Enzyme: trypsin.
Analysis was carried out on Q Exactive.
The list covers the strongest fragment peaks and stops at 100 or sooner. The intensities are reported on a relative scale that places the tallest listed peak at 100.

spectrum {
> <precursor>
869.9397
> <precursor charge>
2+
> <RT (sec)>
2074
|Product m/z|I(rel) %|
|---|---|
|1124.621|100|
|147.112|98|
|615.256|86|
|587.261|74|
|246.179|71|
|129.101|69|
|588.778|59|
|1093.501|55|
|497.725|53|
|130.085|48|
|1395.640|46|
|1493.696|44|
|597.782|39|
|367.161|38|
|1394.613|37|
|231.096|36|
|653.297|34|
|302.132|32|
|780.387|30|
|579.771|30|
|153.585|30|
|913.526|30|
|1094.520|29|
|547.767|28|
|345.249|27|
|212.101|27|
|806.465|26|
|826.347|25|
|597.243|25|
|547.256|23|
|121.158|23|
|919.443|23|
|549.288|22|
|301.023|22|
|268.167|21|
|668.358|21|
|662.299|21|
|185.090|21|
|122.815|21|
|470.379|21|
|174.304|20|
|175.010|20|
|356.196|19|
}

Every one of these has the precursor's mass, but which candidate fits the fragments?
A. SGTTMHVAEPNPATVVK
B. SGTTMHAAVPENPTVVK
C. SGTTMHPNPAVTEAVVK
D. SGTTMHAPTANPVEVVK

Result: C, SGTTMHPNPAVTEAVVK. How many b and y ions match? 7 for A, 7 for B, 14 for C and 7 for D.

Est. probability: 99%
Annotated peaks: 129.101 [y1-H2O+], 130.085 [y1-NH3+], 147.112 [y1+], 212.101 [int PN], 231.096 [int TE], 246.179 [y2+], 268.167 [int PAV], 302.132 [int TEA], 345.249 [y3+], 497.725 [b10++], 547.256 [b11++], 587.261 [a6+], 588.778 [b12-H2O++], 597.243 [b6-H2O+], 597.782 [b12++], 615.256 [b6+], 653.297 [b13-H2O++], 662.299 [b13++], 826.347 [b8+], 913.526 [y9+], 1093.501 [b11+], 1124.621 [y11+], 1394.613 [b14+], 1493.696 [b15+]